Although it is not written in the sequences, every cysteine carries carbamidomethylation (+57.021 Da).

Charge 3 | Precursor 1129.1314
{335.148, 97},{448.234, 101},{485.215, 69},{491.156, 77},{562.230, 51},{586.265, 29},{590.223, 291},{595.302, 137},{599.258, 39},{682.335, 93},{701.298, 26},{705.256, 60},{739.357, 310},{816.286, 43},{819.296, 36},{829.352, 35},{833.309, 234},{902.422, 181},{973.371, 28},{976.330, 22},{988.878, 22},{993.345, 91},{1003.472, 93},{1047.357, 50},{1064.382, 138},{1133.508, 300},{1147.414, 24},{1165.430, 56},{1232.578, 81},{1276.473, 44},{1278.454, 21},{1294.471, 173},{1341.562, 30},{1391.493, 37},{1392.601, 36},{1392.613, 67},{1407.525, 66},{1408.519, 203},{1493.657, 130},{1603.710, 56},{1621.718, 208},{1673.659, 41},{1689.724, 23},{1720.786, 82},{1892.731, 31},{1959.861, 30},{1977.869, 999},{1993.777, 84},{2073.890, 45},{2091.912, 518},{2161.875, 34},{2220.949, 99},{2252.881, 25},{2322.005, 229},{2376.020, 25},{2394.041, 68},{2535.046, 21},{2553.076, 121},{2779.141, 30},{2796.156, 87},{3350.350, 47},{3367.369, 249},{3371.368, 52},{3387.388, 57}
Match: unassigned

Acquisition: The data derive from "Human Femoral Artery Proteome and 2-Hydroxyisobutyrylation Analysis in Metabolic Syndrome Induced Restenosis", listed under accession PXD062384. Organism: Homo sapiens. Cleavage enzyme: trypsin. Instrument = timsTOF Pro. Charge deconvolution was applied to those fragments whose charge was readable.